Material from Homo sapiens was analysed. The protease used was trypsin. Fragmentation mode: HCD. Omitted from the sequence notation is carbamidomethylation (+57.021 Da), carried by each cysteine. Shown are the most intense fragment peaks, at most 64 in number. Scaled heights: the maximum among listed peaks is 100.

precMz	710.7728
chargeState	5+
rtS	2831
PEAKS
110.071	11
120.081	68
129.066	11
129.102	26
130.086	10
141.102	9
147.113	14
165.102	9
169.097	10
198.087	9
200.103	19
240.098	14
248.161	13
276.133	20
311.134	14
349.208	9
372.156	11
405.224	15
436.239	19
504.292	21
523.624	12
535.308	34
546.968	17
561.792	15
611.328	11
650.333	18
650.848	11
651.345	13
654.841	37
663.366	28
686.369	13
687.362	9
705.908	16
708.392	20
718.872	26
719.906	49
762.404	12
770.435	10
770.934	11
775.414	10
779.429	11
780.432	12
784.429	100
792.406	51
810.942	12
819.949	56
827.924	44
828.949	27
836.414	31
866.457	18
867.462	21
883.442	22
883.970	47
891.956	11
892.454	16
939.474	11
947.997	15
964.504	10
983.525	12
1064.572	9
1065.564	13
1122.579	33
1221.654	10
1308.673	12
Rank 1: APVHVKRWFGFLEAQQAFQSVGTKWDVSTTK with an M+1 precursor (probable)
Formula: C165H246N44O44
Share of listed intensity explained: 76%
Backbone bonds with an ion: 23 of 30
From protein: Bifunctional glutamate/proline--tRNA ligase (EPRS1, P07814)
Residues: 143-173
Fragment assignments: 110.071 = imm. H | 120.081 = imm. F | 129.102 = y1-H2O | 130.086 = y1-NH3 | 141.102 = a2 | 147.113 = y1 | 169.097 = b2 | 200.103 = internal-AQ | 248.161 = y2 | 276.133 = internal-FQ | 349.208 = y3 | 405.224 = b4 | 436.239 = y4 | 504.292 = b5 | 535.308 = y5 | 546.968 = b14+++ | 561.792 = y10++ | 611.328 = y11++ | 650.333 = y6 | 654.841 = y12++ | 663.366 = b11++ | 718.872 = y13++ | 719.906 = b12++ | 784.429 = b13++ | 792.406 = y14++ | 810.942 = b14-H2O++ | 819.949 = b14++ | 827.924 = y15++ | 836.414 = y7 | 883.442 = y16-NH3++ | 883.970 = b15++ | 891.956 = y16++ | 892.454 = y16++ isotope | 947.997 = b16++ | 964.504 = y8 | 983.525 = b17++ | 1065.564 = y9 | 1122.579 = y10 | 1221.654 = y11 | 1308.673 = y12